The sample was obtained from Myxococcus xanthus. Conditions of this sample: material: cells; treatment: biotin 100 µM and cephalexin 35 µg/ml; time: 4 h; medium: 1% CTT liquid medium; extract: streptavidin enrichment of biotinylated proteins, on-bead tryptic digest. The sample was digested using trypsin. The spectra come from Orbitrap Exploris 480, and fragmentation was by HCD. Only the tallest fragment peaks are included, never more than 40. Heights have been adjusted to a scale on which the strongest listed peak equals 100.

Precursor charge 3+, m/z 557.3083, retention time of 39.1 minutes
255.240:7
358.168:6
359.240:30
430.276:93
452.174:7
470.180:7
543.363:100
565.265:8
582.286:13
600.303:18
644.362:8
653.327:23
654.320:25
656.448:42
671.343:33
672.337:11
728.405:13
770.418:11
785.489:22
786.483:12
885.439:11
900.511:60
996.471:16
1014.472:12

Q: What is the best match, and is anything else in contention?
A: QAEGTLAVDELLALAR
Certainty: high
Close rivals: none in contention

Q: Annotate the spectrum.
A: 359.240 y3, 430.276 y4, 470.180 b5-NH3, 543.363 y5, 582.286 b6-H2O, 600.303 b6, 653.327 b7-H2O, 654.320 b7-NH3, 656.448 y6, 671.343 b7, 770.418 b8, 785.489 y7, 885.439 b9, 900.511 y8, 996.471 b10-H2O, 1014.472 b10

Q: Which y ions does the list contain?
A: y3, y4, y5, y6, y7 and y8.